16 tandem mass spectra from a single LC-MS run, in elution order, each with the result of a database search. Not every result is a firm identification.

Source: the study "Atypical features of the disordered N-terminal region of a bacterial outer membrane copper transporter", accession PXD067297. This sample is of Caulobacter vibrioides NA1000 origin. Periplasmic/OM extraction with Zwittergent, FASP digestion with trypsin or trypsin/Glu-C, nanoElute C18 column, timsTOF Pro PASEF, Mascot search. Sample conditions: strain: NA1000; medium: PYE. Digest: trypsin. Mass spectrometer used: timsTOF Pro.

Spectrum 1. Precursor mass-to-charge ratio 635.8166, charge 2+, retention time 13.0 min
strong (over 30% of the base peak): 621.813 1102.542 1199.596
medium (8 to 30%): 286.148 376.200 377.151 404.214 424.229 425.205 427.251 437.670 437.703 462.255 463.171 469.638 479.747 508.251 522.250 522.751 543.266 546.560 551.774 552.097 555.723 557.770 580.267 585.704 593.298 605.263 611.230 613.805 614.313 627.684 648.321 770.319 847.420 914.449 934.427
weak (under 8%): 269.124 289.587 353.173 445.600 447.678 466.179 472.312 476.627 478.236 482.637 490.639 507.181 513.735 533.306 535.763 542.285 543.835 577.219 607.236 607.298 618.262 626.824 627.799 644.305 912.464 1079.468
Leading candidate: APPASAQDAEVSK (fair, 75%)
Ions assigned: 462.255: y4+; 543.266: y11-NH3++; 551.774: y11++; 648.321: y6+; 847.420: y8+; 1102.542: y11+; 1199.596: y12+

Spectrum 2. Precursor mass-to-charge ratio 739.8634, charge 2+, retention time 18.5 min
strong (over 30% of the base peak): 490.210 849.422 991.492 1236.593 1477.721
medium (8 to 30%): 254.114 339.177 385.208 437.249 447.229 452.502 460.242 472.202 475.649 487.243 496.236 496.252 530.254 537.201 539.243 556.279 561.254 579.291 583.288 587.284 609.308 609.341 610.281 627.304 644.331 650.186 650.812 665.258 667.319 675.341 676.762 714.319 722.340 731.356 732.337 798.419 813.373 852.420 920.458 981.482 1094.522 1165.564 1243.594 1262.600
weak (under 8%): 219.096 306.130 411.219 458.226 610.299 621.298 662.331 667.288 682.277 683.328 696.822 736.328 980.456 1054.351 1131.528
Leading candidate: IEAANQGQ[+0.9840]GATVYR (good, 95%)
Modifications: deamidation on Q8; Elemental formula: C62H99N19O23; Monoisotopic mass: 1477.7161 Da; Cleavages seen: 8 of 13
Ions assigned: 385.208: b4+; 437.249: y3+; 539.243: y10-NH3++; 583.288: y11++; 609.308: b6-H2O+; 609.341: y5+; 610.281: b6-NH3+; 627.304: b6+; 683.328: y13++; 731.356: precursor-NH3++; 813.373: b8+; 852.420: y8+; 1094.522: y10+; 1165.564: y11+; 1236.593: y12+

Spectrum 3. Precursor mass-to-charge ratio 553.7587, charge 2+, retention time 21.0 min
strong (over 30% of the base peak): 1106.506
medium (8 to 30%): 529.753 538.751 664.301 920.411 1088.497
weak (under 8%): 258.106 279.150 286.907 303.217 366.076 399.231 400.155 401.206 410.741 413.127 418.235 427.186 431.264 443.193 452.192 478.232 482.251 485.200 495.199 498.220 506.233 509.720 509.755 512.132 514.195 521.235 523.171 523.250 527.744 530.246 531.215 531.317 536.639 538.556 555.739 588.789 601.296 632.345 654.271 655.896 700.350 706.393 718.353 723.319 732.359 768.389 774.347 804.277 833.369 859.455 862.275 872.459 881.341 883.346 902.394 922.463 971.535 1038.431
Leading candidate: SVSDYLDKR with an aluminium ion in place of three protons (+23.958 Da) (unlocalised) (tentative, 40%)
Ions assigned: 303.217: y2+; 413.127: b4+; 418.235: y3+; 452.192: y7-NH3++; 531.317: y4+; 833.369: y6+; 902.394: y7-H2O+; 920.411: y7+; 1106.506: precursor+

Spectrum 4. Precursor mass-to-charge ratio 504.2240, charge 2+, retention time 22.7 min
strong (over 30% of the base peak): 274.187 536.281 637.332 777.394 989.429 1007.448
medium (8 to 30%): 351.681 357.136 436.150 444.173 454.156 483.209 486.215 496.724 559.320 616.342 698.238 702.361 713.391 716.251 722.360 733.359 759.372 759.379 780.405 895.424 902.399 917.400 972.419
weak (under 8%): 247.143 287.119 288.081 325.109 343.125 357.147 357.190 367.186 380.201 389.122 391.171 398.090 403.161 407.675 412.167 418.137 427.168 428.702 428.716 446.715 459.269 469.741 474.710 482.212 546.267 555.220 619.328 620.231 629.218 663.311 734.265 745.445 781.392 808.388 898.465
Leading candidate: DDGT[-18.0106]TFDVR (good, 85%)
Modifications: dehydration on T4; Elemental formula: C42H62N12O17; Monoisotopic mass: 1006.4356 Da; Cleavages seen: 6 of 8
Ions assigned: 274.187: y2+; 288.081: b3+; 351.681: y6-H2O++; 446.715: y8++; 454.156: b5-H2O+; 536.281: y4+; 619.328: y5-H2O+; 637.332: y5+; 702.361: y6-H2O+; 716.251: b7-H2O+; 734.265: b7+; 759.379: y7-H2O+; 777.394: y7+; 1007.448: precursor+

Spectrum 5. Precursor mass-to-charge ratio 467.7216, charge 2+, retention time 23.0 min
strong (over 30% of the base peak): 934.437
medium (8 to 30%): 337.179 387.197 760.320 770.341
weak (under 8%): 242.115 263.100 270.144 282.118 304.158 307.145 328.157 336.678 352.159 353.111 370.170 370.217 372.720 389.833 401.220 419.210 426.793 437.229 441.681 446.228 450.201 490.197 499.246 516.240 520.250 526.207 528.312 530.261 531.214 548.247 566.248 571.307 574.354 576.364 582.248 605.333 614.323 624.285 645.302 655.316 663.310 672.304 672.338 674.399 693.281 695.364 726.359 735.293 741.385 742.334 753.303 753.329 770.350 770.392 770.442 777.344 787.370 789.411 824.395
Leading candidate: FDREPDR (firm, 99%)
Modifications: none; Elemental formula: C39H59N13O14; Monoisotopic mass: 933.4304 Da; Cleavages seen: 6 of 6
Ions assigned: 263.100: b2+; 328.157: y5-NH3++; 336.678: y5++; 370.170: y3-NH3+; 387.197: y3+; 419.210: b3+; 516.240: y4+; 520.250: a4+; 531.214: b4-NH3+; 548.247: b4+; 645.302: b5+; 655.316: y5-NH3+; 672.338: y5+; 760.320: b6+; 770.341: y6-NH3+; 787.370: y6+; 934.437: precursor+

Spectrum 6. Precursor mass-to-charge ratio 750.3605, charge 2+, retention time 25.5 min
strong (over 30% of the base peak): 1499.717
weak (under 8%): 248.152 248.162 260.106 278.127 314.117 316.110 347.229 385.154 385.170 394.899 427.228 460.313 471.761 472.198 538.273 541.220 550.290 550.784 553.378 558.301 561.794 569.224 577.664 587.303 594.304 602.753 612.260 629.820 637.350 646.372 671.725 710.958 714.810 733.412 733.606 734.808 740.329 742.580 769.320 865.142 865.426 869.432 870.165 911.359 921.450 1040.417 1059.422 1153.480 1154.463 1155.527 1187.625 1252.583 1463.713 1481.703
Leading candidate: C[+39.9949]VAASSAHSGELVTK (tentative, 40%)
Ions assigned: 248.162: y2+; 314.117: b3+; 347.229: y3+; 385.154: b4+; 427.228: y8-NH3++; 460.313: y4+; 646.372: y6+; 733.412: y7+; 911.359: b10+; 1040.417: b11+; 1153.480: b12+; 1252.583: b13+; 1499.717: precursor+

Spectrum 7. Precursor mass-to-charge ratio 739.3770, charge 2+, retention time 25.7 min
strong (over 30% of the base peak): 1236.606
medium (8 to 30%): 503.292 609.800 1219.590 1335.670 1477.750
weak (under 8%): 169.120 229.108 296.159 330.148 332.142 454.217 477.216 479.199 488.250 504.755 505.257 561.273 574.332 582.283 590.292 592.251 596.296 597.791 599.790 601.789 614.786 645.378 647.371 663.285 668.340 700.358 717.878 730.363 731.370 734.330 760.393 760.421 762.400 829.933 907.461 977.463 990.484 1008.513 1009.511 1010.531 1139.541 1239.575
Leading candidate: AAVPMTFDAAGK[+57.0215]NK (fair, 70%)
Ions assigned: 330.148: internal PMT; 477.216: internal PMTF; 503.292: y4+; 504.755: y9++; 505.257: y9++ 13C; 561.273: y10-H2O++; 574.332: y5+; 609.800: y11-H2O++; 645.378: y6+; 668.340: y12++; 700.358: b7-H2O+; 730.363: precursor-H2O++; 760.393: y7+; 907.461: y8+; 990.484: y9-H2O+; 1008.513: y9+; 1009.511: y9+ 13C; 1139.541: y10+; 1219.590: y11-NH3+; 1236.606: y11+; 1335.670: y12+; 1477.750: precursor+

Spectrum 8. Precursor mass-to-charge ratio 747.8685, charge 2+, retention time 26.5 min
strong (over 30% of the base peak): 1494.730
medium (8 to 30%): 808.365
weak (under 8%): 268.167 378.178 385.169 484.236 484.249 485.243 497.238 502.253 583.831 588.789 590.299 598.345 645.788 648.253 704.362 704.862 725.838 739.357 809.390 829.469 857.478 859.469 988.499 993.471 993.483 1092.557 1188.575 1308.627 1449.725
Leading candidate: SVESVK[+57.0215]GLMEAC[+57.0215]K (fair, 75%)
Ions assigned: 378.178: y3+; 385.169: b4-H2O+; 484.236: b5-H2O+; 497.238: y8++; 502.253: b5+; 590.299: y10++; 704.362: y12++; 704.862: y12++ 13C; 739.357: precursor-NH3++; 808.365: y7+; 857.478: b8+; 988.499: b9+; 993.483: y8+; 1092.557: y9+; 1188.575: b11+; 1308.627: y11+; 1494.730: precursor+

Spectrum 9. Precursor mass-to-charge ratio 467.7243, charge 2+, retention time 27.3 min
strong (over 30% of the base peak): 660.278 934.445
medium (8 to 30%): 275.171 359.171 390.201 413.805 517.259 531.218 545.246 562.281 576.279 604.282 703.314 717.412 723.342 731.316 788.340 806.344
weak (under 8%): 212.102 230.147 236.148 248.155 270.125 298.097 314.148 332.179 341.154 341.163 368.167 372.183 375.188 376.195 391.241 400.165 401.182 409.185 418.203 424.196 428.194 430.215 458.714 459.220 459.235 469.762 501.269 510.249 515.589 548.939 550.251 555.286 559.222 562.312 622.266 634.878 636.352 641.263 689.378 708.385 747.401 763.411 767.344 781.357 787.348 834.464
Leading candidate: QT[-18.0106]FWDAGK (good, 90%)
Modifications: dehydration on T2; Elemental formula: C44H59N11O12; Monoisotopic mass: 933.4345 Da; Cleavages seen: 6 of 7
Ions assigned: 212.102: b2+; 275.171: y3+; 341.163: b3-H2O+; 359.171: b3+; 372.183: y4-H2O+; 390.201: y4+; 458.714: precursor-H2O++; 459.220: precursor-NH3++; 517.259: a4+; 545.246: b4+; 576.279: y5+; 660.278: b5+; 723.342: y6+; 731.316: b6+; 788.340: b7+; 934.445: precursor+

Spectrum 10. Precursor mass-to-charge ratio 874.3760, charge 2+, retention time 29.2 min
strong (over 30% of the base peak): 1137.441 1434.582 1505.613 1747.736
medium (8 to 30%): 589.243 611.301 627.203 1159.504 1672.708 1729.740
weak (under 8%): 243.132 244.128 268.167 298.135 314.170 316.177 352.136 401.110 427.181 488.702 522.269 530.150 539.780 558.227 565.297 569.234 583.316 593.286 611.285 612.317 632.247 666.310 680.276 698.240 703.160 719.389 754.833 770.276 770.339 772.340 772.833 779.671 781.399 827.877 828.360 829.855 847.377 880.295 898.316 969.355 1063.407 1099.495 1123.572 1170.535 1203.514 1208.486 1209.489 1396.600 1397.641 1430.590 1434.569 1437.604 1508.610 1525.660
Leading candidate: ELAPEAPAAEAAPESAEG, carrying a potassium ion in place of a proton (+37.956 Da) at an undetermined site (good, 90%)
Ions assigned: 243.132: b2+; 314.170: b3+; 401.110: y4+; 530.150: y5+; 593.286: b6-H2O+; 611.301: b6+; 627.203: y6+; 698.240: y7+; 880.295: y9-H2O+; 898.316: y9+; 969.355: y10+; 1137.441: y12+; 1208.486: y13+; 1209.489: y13+ 13C; 1434.582: y15+; 1505.613: y16+; 1672.708: b17+; 1747.736: precursor+

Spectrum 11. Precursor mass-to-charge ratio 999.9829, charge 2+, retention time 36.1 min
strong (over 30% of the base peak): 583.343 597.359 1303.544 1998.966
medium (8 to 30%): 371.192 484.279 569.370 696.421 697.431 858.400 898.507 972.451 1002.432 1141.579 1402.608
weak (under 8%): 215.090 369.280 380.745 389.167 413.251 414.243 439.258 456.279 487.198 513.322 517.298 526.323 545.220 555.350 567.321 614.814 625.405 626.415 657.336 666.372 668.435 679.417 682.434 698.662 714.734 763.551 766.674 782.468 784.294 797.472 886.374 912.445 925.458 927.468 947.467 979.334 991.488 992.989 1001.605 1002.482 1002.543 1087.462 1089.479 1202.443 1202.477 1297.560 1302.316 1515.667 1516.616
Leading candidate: LADIAIVTDDNPRSEDPAS (firm, 98%)
Modifications: none; Elemental formula: C83H135N23O34; Monoisotopic mass: 1997.9542 Da; Cleavages seen: 9 of 18
Ions assigned: 371.192: internal ADIA; 389.167: y4+; 456.279: a5+; 484.279: b5+; 569.370: a6+; 597.359: b6+; 668.435: a7+; 696.421: b7+; 797.472: b8+; 858.400: y8+; 947.467: b18++; 972.451: y9+; 991.488: precursor-NH3++; 1087.462: y10+; 1141.579: b11+; 1202.477: y11+; 1303.544: y12+; 1402.608: y13+; 1515.667: y14+; 1998.966: precursor+

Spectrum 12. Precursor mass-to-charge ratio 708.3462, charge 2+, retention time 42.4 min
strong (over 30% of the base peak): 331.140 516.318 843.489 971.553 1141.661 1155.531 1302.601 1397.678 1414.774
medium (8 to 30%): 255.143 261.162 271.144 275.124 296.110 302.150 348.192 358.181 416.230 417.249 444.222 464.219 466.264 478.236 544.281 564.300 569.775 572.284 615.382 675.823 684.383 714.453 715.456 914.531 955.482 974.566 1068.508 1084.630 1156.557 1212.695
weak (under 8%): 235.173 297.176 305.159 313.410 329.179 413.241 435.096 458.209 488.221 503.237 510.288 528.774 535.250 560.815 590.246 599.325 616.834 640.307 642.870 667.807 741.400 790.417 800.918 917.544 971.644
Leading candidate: LFSDPDFQTAFK (fair, 80%)
Ions assigned: 261.162: b2+; 348.192: b3+; 466.264: y4+; 741.400: y6+; 1068.508: y9+; 1155.531: y10+; 1302.601: y11+

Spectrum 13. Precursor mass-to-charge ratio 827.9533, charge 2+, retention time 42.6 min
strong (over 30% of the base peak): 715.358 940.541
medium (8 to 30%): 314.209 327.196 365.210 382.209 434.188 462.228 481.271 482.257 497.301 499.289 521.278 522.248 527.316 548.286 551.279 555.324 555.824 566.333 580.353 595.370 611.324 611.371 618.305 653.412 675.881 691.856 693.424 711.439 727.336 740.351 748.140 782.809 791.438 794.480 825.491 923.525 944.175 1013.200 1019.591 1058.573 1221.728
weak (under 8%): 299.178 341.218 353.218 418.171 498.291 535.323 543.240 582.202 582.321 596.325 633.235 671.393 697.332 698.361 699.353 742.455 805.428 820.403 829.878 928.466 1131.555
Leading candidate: VGAAVTVLTQPAIEASQ (good, 90%)
Modifications: none; Elemental formula: C72H123N19O25; Monoisotopic mass: 1653.8938 Da; Cleavages seen: 5 of 16
Ions assigned: 314.209: internal TVL; 434.188: y4+; 481.271: b6-H2O+; 482.257: internal PAIEA; 499.289: b6+; 580.353: b7-H2O+; 618.305: y6+; 693.424: b8-H2O+; 711.439: b8+; 715.358: y7+; 794.480: b9-H2O+; 923.525: b10-NH3+; 940.541: b10+; 1019.591: b11-H2O+; 1221.728: b13+

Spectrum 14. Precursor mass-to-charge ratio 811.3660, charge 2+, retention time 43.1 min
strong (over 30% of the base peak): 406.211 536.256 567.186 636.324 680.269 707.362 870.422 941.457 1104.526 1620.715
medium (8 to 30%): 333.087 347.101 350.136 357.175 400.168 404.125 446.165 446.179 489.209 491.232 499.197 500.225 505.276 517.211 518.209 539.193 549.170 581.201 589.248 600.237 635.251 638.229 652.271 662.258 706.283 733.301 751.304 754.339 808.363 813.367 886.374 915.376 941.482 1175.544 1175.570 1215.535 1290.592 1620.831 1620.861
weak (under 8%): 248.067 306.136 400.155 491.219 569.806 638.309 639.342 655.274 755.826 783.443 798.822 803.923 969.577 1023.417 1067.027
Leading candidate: LGC[+57.0215]DAYAYAMVAMGK as its M+1 isotope (firm, 99%)
Modifications: carbamidomethylation on C3; Elemental formula: C70H109N17O21S3; Monoisotopic mass: 1619.7146 Da; Cleavages seen: 9 of 14
Ions assigned: 333.087: internal GC[+57.0215]D; 347.101: internal C[+57.0215]DA; 350.136: internal DAY; 404.125: internal GC[+57.0215]DA; 406.211: y4+; 446.165: b4+; 499.197: b5-H2O+; 505.276: y5+; 517.211: b5+; 636.324: y6+; 662.258: b6-H2O+; 680.269: b6+; 707.362: y7+; 733.301: b7-H2O+; 751.304: b7+; 870.422: y8+; 941.457: y9+; 1104.526: y10+; 1175.570: y11+; 1215.535: b11+; 1290.592: y12+; 1620.715: precursor+

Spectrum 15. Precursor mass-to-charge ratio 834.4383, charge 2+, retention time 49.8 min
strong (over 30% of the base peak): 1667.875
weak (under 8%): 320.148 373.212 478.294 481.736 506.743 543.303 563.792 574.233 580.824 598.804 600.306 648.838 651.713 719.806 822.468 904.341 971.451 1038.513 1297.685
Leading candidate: M[+15.9949]E[-18.0106]FPAPVIEIAVEPK (speculative, 25%); alternatively M[+15.9949]EFPAPVIE[-18.0106]IAVEPK (speculative, 10%)
Ions assigned (first sequence): 373.212: y3+; 543.303: y5+; 574.233: b5+; 1667.875: precursor+

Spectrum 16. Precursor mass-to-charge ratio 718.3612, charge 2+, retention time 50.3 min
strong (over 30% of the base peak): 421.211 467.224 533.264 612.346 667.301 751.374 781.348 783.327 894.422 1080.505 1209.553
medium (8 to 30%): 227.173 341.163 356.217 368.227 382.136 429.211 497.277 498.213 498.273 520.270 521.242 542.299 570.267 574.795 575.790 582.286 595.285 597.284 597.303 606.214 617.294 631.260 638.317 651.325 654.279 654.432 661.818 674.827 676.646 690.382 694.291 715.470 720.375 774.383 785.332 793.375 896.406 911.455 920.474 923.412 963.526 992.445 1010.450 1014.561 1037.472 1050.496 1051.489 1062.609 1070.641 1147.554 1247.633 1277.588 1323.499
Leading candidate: ILEWLNEAGVQAA and a sodium ion in place of a proton (+21.982 Da), position not fixed by the fragments (good, 90%)
Ions assigned: 227.173: b2+; 356.217: b3+; 429.211: internal LEW; 542.299: b4+; 667.301: y7+; 781.348: y8+; 894.422: y9+; 1080.505: y10+; 1147.554: b10+; 1209.553: y11+